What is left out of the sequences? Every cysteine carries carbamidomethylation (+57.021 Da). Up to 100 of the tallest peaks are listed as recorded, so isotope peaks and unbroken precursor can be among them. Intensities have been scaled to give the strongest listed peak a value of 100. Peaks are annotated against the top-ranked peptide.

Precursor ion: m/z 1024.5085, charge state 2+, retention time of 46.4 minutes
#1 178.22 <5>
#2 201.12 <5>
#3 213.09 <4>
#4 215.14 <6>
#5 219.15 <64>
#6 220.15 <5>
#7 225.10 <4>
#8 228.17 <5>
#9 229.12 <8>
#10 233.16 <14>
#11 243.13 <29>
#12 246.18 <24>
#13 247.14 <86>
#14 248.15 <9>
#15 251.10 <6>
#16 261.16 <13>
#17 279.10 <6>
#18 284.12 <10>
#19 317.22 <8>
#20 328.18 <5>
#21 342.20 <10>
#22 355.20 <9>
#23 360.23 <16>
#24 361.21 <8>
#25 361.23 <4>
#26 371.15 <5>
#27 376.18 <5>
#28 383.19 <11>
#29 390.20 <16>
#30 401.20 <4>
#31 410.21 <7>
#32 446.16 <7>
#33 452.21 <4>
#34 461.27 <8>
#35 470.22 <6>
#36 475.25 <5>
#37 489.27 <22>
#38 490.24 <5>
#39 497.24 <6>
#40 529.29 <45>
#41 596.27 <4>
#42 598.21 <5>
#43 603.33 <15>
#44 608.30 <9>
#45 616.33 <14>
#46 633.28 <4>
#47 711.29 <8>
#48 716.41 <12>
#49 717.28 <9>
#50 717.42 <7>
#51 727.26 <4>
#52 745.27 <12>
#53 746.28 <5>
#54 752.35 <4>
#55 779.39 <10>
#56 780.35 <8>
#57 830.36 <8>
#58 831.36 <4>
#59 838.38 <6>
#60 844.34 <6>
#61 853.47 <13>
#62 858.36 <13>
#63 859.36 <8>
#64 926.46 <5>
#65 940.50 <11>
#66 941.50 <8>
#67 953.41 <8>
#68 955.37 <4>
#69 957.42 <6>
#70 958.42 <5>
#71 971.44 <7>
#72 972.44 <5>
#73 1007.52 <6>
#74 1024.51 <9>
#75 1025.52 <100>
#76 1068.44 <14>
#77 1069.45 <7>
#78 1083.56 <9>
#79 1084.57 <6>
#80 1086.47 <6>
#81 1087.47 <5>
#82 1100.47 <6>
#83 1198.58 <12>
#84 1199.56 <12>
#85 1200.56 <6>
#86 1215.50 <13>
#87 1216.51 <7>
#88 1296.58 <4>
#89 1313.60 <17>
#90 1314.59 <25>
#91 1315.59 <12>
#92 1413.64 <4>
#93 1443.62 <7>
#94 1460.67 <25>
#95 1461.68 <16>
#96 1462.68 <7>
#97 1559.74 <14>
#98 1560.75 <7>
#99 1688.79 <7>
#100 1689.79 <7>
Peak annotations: 201.12 (internal EV-CO); 215.14 (internal IE-CO); 219.15 (a2); 220.15 (a2 iso1); 225.10 (internal SH); 228.17 (y2-H2O); 229.12 (internal EV); 233.16 (internal FI-CO); 243.13 (internal IE); 246.18 (y2); 247.14 (b2); 248.15 (b2 iso1); 261.16 (internal FI); 342.20 (internal IEV); 360.23 (b3); 361.21 (y3); 361.23 (b3 iso1); 376.18 (internal EVF); 390.20 (internal FIE); 461.27 (a4); 489.27 (b4); 490.24 (y4); 603.33 (y5); 716.41 (y6); 717.42 (y6 iso1); 853.47 (y7); 940.50 (y8); 941.50 (y8 iso1); 1083.56 (y9); 1084.57 (y9 iso1); 1198.58 (y10); 1296.58 (y11-NH3); 1313.60 (y11); 1314.59 (b11-H2O); 1315.59 (b11-H2O iso1); 1460.67 (y12); 1461.68 (y12 iso1); 1462.68 (y12 iso2); 1559.74 (y13); 1560.75 (y13 iso1); 1688.79 (y14); 1689.79 (y14 iso1)
Shortlist:
1) VFIEVFDDE[Methyl]SHLLEDVK - 0.90
Mass error: -6.1 ppm; Intensity explained: 53%; Backbone bonds with an ion: 14 of 16; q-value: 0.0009; Protein match: GMP synthase [glutamine-hydrolyzing] (guaA, A5FHB4); Residues: 299-315; Organism: Flavobacterium johnsoniae; Neutral mass: 2047.002 Da; Order not fixed by the main ion series: V1-F2, V16-K17

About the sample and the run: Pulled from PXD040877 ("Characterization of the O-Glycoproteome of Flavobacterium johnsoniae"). The sample was prepared from Flavobacterium johnsoniae UW101. Recorded for this sample: strain: UW101; material: soluble fraction; extract: SDS-PAGE gel bands, trypsin digest. Proteolysis was carried out with trypsin. Acquired on Orbitrap Fusion Lumos.